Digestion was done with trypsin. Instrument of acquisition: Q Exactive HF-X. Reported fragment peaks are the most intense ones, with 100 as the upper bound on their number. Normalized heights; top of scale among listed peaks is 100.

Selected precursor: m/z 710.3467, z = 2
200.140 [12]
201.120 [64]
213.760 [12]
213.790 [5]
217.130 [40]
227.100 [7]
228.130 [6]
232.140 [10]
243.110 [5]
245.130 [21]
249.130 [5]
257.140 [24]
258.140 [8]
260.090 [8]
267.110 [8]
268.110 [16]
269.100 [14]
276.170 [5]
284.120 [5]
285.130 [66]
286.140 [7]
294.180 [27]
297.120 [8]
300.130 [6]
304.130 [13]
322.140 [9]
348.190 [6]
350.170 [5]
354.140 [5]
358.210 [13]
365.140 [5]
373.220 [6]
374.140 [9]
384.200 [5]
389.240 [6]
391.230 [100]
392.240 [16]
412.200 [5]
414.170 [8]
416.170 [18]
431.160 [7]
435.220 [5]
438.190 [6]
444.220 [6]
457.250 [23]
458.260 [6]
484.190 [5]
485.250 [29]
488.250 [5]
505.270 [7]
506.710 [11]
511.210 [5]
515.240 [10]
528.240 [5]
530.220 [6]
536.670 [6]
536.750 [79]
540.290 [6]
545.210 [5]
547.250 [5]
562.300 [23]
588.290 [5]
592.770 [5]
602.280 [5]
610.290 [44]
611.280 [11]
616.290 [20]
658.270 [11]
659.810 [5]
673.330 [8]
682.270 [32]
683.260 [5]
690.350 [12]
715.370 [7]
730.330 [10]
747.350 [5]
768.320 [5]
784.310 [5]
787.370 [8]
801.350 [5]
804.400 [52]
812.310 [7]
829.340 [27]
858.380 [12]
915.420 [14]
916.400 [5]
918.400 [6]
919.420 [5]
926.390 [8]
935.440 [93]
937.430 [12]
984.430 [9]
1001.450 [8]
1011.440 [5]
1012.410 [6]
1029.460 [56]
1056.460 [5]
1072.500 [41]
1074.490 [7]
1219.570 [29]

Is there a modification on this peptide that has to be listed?
No, none.

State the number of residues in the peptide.
Number of residues: 12.

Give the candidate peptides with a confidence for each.
1. TVFHMNQGNPFK - confident, 99%

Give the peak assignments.
- 391.230: y3
- 935.440: y8
- 536.750: y9++
- 201.120: b2
- 1029.460: b9
- 804.400: y7
- 610.290: y10++
- 1072.500: y9
- 485.250: b4
- 1219.570: y10
- 294.180: y2
- 562.300: y5
- 245.130: internal PF
- 616.290: b5
- 915.420: b8
- 690.350: y6
- 858.380: b7
- 506.710: b9-NH3++
- 515.240: b9++
- 730.330: b6
- 787.370: y7-NH3
- 673.330: y6-NH3
- 414.170: internal NQGN
- 505.270: y4
- 530.220: internal FHMN
- 300.130: internal NQG
- 918.400: y8-NH3
- 348.190: b3
- 373.220: y3-H2O
- 276.170: y2-H2O
- 384.200: internal VFH
- 528.240: y9-NH3++
- 659.810: y11++
- 1011.440: b9-H2O
- 488.250: y4-NH3
- 511.210: internal HMNQ
- 243.110: internal NQ

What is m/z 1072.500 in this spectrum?
The peak at m/z 1072.500 belongs to y9, i.e. the last 9 residues (HMNQGNPFK), charge 1+.

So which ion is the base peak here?
You are looking at y3 at m/z 391.230, which corresponds to the last 3 residues (PFK), charge 1+.